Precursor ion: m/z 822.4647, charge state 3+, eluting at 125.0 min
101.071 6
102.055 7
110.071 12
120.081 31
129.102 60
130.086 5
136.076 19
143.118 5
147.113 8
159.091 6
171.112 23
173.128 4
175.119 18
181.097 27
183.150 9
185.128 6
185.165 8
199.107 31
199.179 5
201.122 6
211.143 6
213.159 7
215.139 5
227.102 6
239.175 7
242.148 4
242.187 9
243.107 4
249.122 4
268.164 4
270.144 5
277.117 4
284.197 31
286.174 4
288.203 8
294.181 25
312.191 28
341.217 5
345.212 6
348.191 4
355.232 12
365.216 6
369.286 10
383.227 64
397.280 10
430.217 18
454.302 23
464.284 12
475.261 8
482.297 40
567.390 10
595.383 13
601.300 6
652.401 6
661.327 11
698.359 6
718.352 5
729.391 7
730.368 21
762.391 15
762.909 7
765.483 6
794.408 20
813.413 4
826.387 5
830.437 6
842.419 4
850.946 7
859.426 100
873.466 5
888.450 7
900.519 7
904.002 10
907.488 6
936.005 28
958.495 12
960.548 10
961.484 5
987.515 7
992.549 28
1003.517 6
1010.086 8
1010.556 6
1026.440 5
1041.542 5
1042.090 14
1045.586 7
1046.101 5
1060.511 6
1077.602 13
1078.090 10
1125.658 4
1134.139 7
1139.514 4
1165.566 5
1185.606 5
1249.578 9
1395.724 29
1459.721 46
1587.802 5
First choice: PTLAVIGLIKPLGSM[Oxidation]VPTGETQAR (high)
Mods: oxidation on M15
Molecular formula: C109H189N29O33S
Calculated mass: 2464.3723 Da
Explained intensity: 70%
Bonds covered: 15 of 23
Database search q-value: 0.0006
Source protein: Flavin-containing monooxygenase 1 (Fmo1, P50285)
Location: 364-387
Species: Mus musculus
Neutral mass: 2464.372 Da
Order not shown by the fragments: P1-T2, P11-L12, G13-M15, P17-T18, G19-E20, T21-A23
Interpreted peaks: [(101.071, "immonium Q"), (102.055, "immonium E"), (171.112, "a2"), (175.119, "y1"), (181.097, "b2-H2O"), (183.150, "internal PL-CO"), (185.128, "internal LA"), (185.165, "internal VI-CO"), (199.107, "b2"), (211.143, "internal PL"), (213.159, "internal VI"), (215.139, "internal TL"), (242.187, "internal IK"), (268.164, "internal PLG"), (284.197, "a3"), (286.174, "internal TLA"), (294.181, "b3-H2O"), (312.191, "b3"), (341.217, "internal AVIG"), (355.232, "a4"), (365.216, "b4-H2O"), (383.227, "b4"), (397.280, "internal LAVI"), (430.217, "y8++"), (454.302, "a5"), (464.284, "b5-H2O"), (475.261, "y4"), (482.297, "b5"), (567.390, "a6"), (595.383, "b6"), (601.300, "internal PLGSM[Oxidation]V"), (652.401, "b7"), (661.327, "y6"), (698.359, "y14-CH4SO++"), (730.368, "y14++"), (765.483, "b8"), (794.408, "y15++"), (850.946, "y16++"), (859.426, "y8"), (904.002, "y18-CH4SO++"), (907.488, "y17++"), (936.005, "y18++"), (958.495, "y9"), (960.548, "y19-CH4SO++"), (992.549, "y19++"), (1010.086, "y20-CH4SO++"), (1042.090, "y20++"), (1077.602, "y21++"), (1134.139, "y22++"), (1249.578, "y12"), (1395.724, "y14-CH4SO"), (1459.721, "y14"), (1587.802, "y15")]

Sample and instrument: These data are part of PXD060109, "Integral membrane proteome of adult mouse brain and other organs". Biological source: Mus musculus. Recorded for this sample: genotype: wild type; material: skeletal muscle; extract: integral membrane fraction (carbonate-extracted); time: adult. The protease used was trypsin.